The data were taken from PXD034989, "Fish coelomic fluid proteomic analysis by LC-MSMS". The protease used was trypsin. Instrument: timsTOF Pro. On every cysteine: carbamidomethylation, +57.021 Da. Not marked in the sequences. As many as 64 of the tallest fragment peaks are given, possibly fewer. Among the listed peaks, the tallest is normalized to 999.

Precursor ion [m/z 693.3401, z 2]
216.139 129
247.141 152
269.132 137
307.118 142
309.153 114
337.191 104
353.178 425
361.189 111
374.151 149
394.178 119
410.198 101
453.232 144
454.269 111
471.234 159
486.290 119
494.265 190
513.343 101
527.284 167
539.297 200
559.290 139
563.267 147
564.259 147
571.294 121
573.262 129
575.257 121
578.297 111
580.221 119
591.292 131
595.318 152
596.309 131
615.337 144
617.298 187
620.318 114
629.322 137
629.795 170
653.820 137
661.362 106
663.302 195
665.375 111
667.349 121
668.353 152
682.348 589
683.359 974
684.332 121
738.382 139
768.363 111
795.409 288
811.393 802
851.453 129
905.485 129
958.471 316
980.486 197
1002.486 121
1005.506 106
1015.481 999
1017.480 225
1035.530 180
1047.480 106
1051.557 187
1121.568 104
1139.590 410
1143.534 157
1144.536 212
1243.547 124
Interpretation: ELQGFESTAFTR
Conf.: 0.99
Monoisotopic mass: 1384.6623 Da | Explained intensity: 34% | Cleavages seen: 7 of 11 | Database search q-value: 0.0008 | Residues the ladder does not order: E1-L2, A9-R12
Assigned peaks: 353.178 [b3-H2O], 410.198 [b4-H2O], 494.265 [y4], 563.267 [y10-H2O²⁺], 578.297 [y5-NH3], 595.318 [y5], 682.348 [y6], 684.332 [prec-H2O²⁺], 811.393 [y7], 958.471 [y8], 1015.481 [y9], 1143.534 [y10], 1144.536 [y10 iso1]